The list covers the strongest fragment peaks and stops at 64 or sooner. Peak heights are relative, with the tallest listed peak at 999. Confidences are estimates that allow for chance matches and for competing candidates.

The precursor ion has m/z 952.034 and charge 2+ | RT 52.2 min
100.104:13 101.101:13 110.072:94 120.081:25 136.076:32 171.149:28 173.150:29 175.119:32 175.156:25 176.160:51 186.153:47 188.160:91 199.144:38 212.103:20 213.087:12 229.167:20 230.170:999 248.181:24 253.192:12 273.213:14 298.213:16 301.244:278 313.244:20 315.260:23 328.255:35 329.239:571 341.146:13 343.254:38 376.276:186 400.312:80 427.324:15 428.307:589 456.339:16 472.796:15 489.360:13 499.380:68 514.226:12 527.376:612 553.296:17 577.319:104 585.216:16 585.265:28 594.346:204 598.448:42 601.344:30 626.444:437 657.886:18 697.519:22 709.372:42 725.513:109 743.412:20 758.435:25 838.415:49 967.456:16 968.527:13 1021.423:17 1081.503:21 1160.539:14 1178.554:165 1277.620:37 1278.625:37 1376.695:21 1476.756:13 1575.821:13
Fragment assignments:
  376.28 y1+ +K(tmt)
  594.35 y2+ +W(diox)
  709.37 y3+ +D
  838.42 y4+ +E
  967.46 y5+ +E
  1081.50 y6+ +N
  1178.55 y7+ +P
  1277.62 y8+ +V
  1376.70 y9+ +V
  329.24 b1+ +(tmt)-V
  428.31 b2+ +V
  527.38 b3+ +V
  626.44 b4+ +V
  725.51 b5+ +V
  577.32 y2-NH3+
  1160.54 y7-H2O+
  301.24 a1+
  400.31 a2+
  499.38 a3+
  598.45 a4+
  697.52 a5+
  171.15 internal VV-CO
  199.14 internal VV
  212.10 internal PN
  298.21 internal VVV
  341.15 internal PNE
  585.22 internal PNEED
  230.17 whole tag
  1278.63 y8+ 13C
Interpretation: (tmt)-VVVVVPNEEDW(diox)K(tmt)
Assignment confidence: fairly high, 90%
Modified residues: a TMT 6/10/11-plex tag on the N-terminus, dioxidation on W11 and a TMT 6/10/11-plex tag on K12
Intensity explained: 84%
From protein: Heterogeneous nuclear ribonucleoprotein U-like protein 2 (Hnrnpul2, Q00PI9)
Taxon: Mus musculus
Observed mass: 1902.053 Da

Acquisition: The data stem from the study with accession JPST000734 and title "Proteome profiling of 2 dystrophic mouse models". Source species: Mus musculus. Recorded for this sample: strain: C57BL/6 background; material: tibialis anterior muscle; health: mixed: healthy and Duchenne muscular dystrophy models; time: 16 weeks of age; multiplexed genotypes: wild type, mdx, mdx52 (3 mice each); fraction: IEF fraction 35. Enzymatic digestion was performed using trypsin. Which instrument and fragmentation? Q Exactive and HCD.